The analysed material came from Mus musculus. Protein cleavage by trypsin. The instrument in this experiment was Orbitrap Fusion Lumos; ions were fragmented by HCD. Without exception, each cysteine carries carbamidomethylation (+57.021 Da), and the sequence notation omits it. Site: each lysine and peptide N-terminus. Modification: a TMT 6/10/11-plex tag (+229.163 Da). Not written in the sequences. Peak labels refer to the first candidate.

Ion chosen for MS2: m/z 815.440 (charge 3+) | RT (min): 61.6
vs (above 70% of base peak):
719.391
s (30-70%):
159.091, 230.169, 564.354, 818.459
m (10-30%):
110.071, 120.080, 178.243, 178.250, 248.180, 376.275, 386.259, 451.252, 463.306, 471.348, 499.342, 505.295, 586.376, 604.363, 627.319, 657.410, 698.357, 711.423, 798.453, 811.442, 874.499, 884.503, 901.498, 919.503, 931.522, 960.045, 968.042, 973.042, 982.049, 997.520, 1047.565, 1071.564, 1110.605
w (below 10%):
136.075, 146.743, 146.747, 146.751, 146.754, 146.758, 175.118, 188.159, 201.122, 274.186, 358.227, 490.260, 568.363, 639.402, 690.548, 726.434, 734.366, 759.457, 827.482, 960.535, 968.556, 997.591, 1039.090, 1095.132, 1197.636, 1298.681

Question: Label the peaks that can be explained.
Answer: 175.12 y1 +R, 274.19 y2 +V, 490.26 y4 +SE, 627.32 y5 +H, 698.36 y6 +A, 811.44 y7 +L, 997.52 y8 +W, 1110.61 y9 +L, 1197.64 y10 +S, 1298.68 y11 +T, 358.23 b2 +GA, 505.30 b3 +F, 604.36 b4 +V, 719.39 b5 +N[+0.9840], 818.46 b6 +V, 919.50 b7 +T, 1047.57 b8 +Q, 901.50 b7-H2O, 201.12 internal-VT, 110.07 imm(H), 120.08 imm(F), 159.09 imm(W), 230.17 tag ion

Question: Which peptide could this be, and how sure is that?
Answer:
1. GAFVN[+0.9840]VTQVTSLWLAHSEVR: 0.99

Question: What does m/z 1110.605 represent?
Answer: m/z 1110.605 is assigned as y9, that is, the last 9 residues (LWLAHSEVR), charge 1+.

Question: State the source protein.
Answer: Immunoglobulin superfamily containing leucine-rich repeat protein 2 (Islr2, Q5RKR3), residues 69 to 88.

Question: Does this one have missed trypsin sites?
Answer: Missed cleavages: none.

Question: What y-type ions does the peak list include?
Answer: y1, y2, y4, y5, y6, y7, y8, y9, y10 and y11.